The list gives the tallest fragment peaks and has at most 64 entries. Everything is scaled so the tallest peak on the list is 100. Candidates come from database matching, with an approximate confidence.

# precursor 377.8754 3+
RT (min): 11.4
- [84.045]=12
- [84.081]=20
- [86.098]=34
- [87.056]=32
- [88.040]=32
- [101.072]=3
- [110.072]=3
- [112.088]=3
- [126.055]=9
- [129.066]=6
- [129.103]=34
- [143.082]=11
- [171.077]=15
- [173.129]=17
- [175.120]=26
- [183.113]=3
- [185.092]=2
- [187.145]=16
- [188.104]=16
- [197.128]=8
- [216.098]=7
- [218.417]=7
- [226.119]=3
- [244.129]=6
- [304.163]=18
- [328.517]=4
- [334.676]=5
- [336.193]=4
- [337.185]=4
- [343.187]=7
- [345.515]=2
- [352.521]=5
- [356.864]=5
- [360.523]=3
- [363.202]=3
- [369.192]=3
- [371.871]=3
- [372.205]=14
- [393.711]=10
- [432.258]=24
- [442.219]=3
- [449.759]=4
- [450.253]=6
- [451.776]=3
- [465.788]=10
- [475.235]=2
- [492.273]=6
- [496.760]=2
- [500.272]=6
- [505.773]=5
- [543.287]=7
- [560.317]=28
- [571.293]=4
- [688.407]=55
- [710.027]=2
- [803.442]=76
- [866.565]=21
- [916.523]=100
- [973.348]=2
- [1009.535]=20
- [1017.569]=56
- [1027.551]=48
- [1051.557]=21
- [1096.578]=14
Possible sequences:
1. NTLDKQKER - confident, 99%
Mods: none
Elemental formula: C46H82N16O17
Monoisotopic mass: 1130.6044 Da
Precursor mass error: -0.0 ppm
Intensity explained: 63%
Backbone bonds with an ion: 8 of 8
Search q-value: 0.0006
Protein: Dedicator of cytokinesis protein 7 (DOCK7, Q96N67)
Residues: 141-149
Precursor neutral mass: 1130.604 Da
Peak identities:
ion	m/z
y7	916.52
y6	803.44
y8	1017.57
y5	688.41
L/I immonium	86.10
D immonium	88.04
a1	87.06
y4	560.32
y1	175.12
y3	432.26
K-17 immonium	84.08
y2	304.16
a2	188.10
precursor-17^3	372.21
E-18 immonium	84.05
y6-17^2	393.71
b2	216.10
y4-17	543.29
int. DK	244.13
y7-17^2	450.25
y7-18^2	449.76
y5-17^2	336.19
precursor-18^3	371.87
Q immonium	101.07
R-17 immonium	112.09

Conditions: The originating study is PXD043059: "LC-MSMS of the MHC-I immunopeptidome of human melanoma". In terms of species, the sample is from Homo sapiens. Sample conditions: extract: MHC class I immunoprecipitated peptides. Undigested sample; no protease applied. Spectra from orbitrap.